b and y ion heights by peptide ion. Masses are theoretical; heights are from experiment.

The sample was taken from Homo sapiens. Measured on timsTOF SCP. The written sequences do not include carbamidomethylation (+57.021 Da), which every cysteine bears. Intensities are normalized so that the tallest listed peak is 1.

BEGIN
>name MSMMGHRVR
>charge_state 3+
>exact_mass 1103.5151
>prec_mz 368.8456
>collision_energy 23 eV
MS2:
487.245,1.000 y8++
274.187,0.475 y2
312.688,0.353 y5++
284.177,0.326 y4++
443.729,0.272 y7++
567.347,0.211 y4
430.288,0.195 y3
755.409,0.157 y6
378.208,0.119 y6++
350.120,0.115 b3
624.369,0.103 y5
END

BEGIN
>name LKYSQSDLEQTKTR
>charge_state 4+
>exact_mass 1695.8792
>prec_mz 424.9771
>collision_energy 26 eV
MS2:
505.309,1.000 y4
404.262,0.884 y3
762.410,0.687 y6
495.764,0.619 y8++
633.368,0.605 y5
492.282,0.571 b4
539.280,0.544 y9++
875.495,0.476 y7
1077.553,0.428 y9
620.340,0.401 b5
728.357,0.347 y12++
438.251,0.333 y7++
990.521,0.279 y8
647.320,0.265 b11++
276.167,0.156 y2
242.186,0.129 b2
405.250,0.075 b3
END

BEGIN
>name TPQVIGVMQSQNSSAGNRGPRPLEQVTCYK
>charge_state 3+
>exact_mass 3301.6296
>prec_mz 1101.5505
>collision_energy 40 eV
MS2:
310.176,1.000 y2
539.319,0.870 b5
859.444,0.753 y14++
596.340,0.681 b6
327.166,0.551 b3
426.235,0.551 b4
695.409,0.130 b7
END

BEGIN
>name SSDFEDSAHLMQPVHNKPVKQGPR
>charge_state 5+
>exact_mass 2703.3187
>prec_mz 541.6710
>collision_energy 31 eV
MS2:
457.252,1.000 y4
781.468,0.768 y7
342.711,0.669 y6++
630.370,0.613 y11++
329.193,0.599 y3
272.172,0.556 y2
290.098,0.528 b3
585.347,0.500 y5
512.307,0.472 y9++
678.897,0.408 y12++
580.836,0.401 y10++
742.926,0.380 y13++
437.167,0.366 b4
808.446,0.338 y14++
1089.448,0.331 b10
566.209,0.324 b5
909.563,0.324 y8
1060.497,0.197 b19++
684.415,0.162 y6
1023.606,0.155 y9
1160.665,0.134 y10
END

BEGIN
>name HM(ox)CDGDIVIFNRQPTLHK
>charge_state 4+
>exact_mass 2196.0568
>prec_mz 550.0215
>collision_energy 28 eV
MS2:
676.893,1.000 y11++
570.817,0.823 y9++
285.102,0.752 b2
284.172,0.525 y2
560.159,0.475 b4
732.208,0.454 b6
733.436,0.440 y12++
595.356,0.418 y5
498.303,0.376 y4
845.292,0.362 b7
309.094,0.319 b5++
627.359,0.298 y10++
497.283,0.227 y8++
879.516,0.206 y7
617.181,0.156 b5
993.559,0.128 y8
944.360,0.078 b8
397.256,0.071 y3
445.132,0.071 b3
END

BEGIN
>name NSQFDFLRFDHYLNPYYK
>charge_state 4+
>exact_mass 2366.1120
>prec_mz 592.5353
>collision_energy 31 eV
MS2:
684.335,1.000 y5
285.650,0.770 y4++
592.236,0.610 b5
549.274,0.480 y8++
310.176,0.470 y2
473.239,0.370 y3
570.292,0.320 y4
797.419,0.210 y6
960.483,0.200 y7
END

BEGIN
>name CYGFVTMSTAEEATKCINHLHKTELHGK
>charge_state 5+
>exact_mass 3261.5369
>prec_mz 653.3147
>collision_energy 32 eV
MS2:
381.123,1.000 b3
341.193,0.757 y3
528.191,0.547 b4
728.307,0.420 b6
324.101,0.406 b2
583.320,0.377 y5
944.005,0.319 y16++
684.367,0.308 y6
475.264,0.304 y8++
627.260,0.290 b5
600.336,0.279 y10++
859.348,0.214 b7
454.277,0.199 y4
657.357,0.199 y11++
793.915,0.196 y13++
531.806,0.192 y9++
812.462,0.174 y7
908.486,0.167 y15++
857.962,0.163 y14++
713.899,0.152 y12++
1008.526,0.112 y17++
1202.605,0.080 y21++
949.521,0.065 y8
1062.605,0.036 y9
END

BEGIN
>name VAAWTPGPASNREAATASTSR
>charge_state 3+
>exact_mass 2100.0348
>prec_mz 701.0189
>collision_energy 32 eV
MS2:
786.890,1.000 y16++
837.414,0.917 y17++
525.270,0.680 y10++
622.315,0.628 y6
529.277,0.615 b5
242.150,0.609 b3
661.326,0.461 y13++
428.229,0.436 b4
738.363,0.423 y15++
693.353,0.378 y7
709.853,0.365 y14++
625.808,0.346 y12++
930.453,0.301 y18++
311.661,0.269 y6++
521.268,0.244 y5
893.432,0.244 y9
END

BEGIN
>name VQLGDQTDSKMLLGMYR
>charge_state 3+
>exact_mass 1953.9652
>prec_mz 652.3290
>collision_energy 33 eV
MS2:
864.426,1.000 y15++
526.244,0.541 y4
639.328,0.528 y5
715.371,0.503 b13++
657.831,0.466 y11++
752.412,0.416 y6
883.453,0.416 y7
228.134,0.404 b2
779.374,0.379 y13++
658.829,0.366 b12++
1314.654,0.354 y11
928.456,0.348 y16++
809.402,0.335 b15++
506.278,0.329 y8++
807.884,0.317 y14++
469.223,0.311 y3
721.860,0.304 y12++
341.218,0.292 b3
549.794,0.230 y9++
641.325,0.137 b6
1011.548,0.130 y8
END

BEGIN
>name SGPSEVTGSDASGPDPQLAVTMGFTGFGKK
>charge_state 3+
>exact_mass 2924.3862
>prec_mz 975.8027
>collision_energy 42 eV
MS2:
802.358,1.000 b9
791.427,0.910 y15++
557.257,0.899 b6
637.367,0.832 y6
1106.041,0.787 y22++
622.329,0.753 y12++
715.326,0.753 b8
1062.525,0.753 y21++
1005.012,0.742 y20++
1134.552,0.719 y23++
841.457,0.697 y8
275.208,0.674 y2
458.188,0.596 b5
658.304,0.573 b7
1075.454,0.551 b12
972.497,0.405 y9
784.435,0.393 y7
917.385,0.326 b10
897.466,0.303 y17++
1185.076,0.281 y24++
1073.545,0.270 y10
536.319,0.101 y5
END

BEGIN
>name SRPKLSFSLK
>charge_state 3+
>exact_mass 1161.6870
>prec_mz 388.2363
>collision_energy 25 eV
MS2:
335.206,1.000 b6++
408.740,0.678 b7++
244.140,0.665 b2
347.229,0.624 y3
469.288,0.523 b4
260.197,0.503 y2
494.297,0.497 y4
291.690,0.477 b5++
582.372,0.436 b5
341.193,0.429 b3
291.168,0.403 y5++
581.329,0.362 y5
694.413,0.302 y6
669.404,0.255 b6
452.256,0.134 b8++
538.335,0.074 y9++
END

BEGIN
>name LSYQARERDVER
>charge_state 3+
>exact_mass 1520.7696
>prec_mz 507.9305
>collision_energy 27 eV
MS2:
337.683,1.000 y5++
560.281,0.935 b9++
674.336,0.910 b11++
304.162,0.721 y2
402.204,0.631 y6++
403.230,0.631 y3
201.123,0.623 b2
579.802,0.533 y9++
480.254,0.517 y7++
563.282,0.451 b5
674.358,0.434 y5
518.257,0.418 y4
661.334,0.418 y10++
719.383,0.418 b6
704.850,0.402 y11++
803.401,0.353 y6
502.767,0.254 b8++
END